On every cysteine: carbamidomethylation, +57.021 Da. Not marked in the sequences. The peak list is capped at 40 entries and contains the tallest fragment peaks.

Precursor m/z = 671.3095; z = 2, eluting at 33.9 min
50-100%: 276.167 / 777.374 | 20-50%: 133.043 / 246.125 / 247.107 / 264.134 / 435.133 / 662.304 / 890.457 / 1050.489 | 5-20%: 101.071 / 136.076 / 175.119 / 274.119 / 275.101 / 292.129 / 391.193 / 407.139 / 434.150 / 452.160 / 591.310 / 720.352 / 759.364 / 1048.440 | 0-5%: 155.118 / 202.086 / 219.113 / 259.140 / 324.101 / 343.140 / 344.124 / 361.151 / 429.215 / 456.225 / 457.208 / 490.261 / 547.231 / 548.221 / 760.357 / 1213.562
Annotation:
- 175.119: y1+ +R
- 276.167: y2+ +T
- 391.193: y3+ +D
- 490.261: y4+ +V
- 591.310: y5+ +T
- 720.352: y6+ +E
- 777.374: y7+ +G
- 890.457: y8+ +I
- 1050.489: y9+ +C
- 1213.562: y10+ +Y
- 292.129: b2+ +QY
- 452.160: b3+ +C
- 259.140: y2-NH3+
- 759.364: y7-H2O+
- 274.119: b2-H2O+
- 275.101: b2-NH3+
- 434.150: b3-H2O+
- 435.133: b3-NH3+
- 547.231: b4-H2O+
- 548.221: b4-NH3+
- 1048.440: b9-H2O+
- 101.071: a1+
- 264.134: a2+
- 662.304: parent-H2O++
- 324.101: internal YC
- 133.043: imm. C(cam)
- 136.076: imm. Y
First choice: QYCIGETVDTR (confidence 0.99)
Modified residues: only the fixed ones
Elemental formula: C55H88N16O21S
Matched intensity: 86%
Organism: Myxococcus xanthus

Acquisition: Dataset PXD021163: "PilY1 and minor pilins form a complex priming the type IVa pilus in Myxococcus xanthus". Sample from Myxococcus xanthus DK 1622. Proteins were digested with trypsin. The mass spectrometer used for acquisition was Q Exactive.